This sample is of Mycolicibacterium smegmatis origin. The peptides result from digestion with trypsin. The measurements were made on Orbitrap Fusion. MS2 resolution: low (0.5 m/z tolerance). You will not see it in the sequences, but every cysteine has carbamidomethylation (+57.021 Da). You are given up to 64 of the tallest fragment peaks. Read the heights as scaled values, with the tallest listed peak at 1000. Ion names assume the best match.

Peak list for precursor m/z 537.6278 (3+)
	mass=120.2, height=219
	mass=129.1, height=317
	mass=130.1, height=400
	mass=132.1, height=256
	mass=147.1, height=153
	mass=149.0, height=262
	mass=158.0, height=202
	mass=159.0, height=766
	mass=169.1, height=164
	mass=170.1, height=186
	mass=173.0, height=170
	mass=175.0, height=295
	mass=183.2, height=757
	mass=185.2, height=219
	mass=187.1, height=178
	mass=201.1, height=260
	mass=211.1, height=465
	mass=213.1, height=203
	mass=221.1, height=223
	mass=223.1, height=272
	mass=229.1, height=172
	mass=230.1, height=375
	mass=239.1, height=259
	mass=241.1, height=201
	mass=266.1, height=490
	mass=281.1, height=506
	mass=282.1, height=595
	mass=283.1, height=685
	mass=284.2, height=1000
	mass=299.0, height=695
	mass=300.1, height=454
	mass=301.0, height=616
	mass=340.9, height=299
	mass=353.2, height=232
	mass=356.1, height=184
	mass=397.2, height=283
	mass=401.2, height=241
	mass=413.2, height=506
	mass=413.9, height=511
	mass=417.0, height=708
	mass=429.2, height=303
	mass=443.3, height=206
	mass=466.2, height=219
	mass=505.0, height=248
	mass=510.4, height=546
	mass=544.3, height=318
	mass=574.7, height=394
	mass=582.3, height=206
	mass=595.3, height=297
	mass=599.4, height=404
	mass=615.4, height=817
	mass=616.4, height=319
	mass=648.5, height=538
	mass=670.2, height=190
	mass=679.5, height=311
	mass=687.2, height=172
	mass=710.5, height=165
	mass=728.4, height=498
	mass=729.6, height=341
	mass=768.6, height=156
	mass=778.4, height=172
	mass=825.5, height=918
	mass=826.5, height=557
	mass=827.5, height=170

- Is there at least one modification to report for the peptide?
  None.

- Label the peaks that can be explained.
  * 120.2 = F immonium
* 129.1 = y1-H2O
* 147.1 = y1
* 159.0 = W immonium
* 230.1 = a2
* 266.1 = y2-H2O
* 284.2 = y2
* 397.2 = y3
* 413.2 = y7^2+
* 544.3 = y4
* 615.4 = y5
* 616.4 = y5 13C
* 687.2 = b7
* 710.5 = y6-H2O
* 728.4 = y6
* 825.5 = y7
* 826.5 = y7 13C

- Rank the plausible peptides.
  WADSLGGVPLAFIHK, confident, 99%